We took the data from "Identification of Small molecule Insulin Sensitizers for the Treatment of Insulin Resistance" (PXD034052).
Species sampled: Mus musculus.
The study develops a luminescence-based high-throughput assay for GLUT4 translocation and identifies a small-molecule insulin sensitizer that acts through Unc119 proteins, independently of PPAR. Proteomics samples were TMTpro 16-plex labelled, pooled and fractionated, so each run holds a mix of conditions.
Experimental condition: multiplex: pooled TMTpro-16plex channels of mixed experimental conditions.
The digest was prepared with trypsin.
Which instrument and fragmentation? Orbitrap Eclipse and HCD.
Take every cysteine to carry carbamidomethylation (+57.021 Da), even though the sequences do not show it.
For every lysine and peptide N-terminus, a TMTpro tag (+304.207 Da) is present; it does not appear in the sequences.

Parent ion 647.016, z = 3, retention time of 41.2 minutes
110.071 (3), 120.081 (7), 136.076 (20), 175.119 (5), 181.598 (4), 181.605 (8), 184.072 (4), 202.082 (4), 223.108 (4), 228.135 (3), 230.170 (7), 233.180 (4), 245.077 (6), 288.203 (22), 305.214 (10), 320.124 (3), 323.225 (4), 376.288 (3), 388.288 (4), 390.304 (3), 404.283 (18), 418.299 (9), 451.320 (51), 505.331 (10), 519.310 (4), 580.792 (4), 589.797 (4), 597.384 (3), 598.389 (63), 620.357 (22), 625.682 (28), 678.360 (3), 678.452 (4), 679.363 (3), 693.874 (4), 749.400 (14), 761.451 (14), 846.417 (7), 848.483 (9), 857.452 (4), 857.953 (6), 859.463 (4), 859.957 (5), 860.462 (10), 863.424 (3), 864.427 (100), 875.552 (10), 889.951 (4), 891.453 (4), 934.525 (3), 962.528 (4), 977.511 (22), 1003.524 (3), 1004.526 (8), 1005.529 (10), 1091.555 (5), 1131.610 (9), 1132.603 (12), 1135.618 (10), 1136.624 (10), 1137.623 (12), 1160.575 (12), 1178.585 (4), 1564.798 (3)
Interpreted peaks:
* 120.081 = F immonium
* 136.076 = Y immonium
* 184.072 = internal NS-H2O
* 202.082 = internal NS
* 228.135 = internal LN
* 245.077 = internal DE
* 305.214 = intact tag
* 376.288 = a1
* 404.283 = b1
* 451.320 = y1
* 505.331 = b2
* 598.389 = y2
* 620.357 = b3
* 749.400 = b4
* 761.451 = y3
* 846.417 = b5-H2O
* 848.483 = y4
* 864.427 = b5
* 962.528 = y5
* 977.511 = b6
* 1091.555 = b7
* 1160.575 = b8-H2O
* 1178.585 = b8
Candidates:
* VTDEDLNSYFK (0.99)
Modifications: only the fixed ones
Elemental formula: C75[13C]14H137N15[15N]4O28
Monoisotopic mass: 1938.0232 Da
Matched intensity: 60%
Cleavages seen: 10 of 10
From protein: 3-hydroxyisobutyryl-CoA hydrolase, mitochondrial (Hibch, Q8QZS1)
Residues: 366-376
Organism: Mus musculus
Cleavage: one end was not made by the enzyme
Residues whose order the peaks leave open: none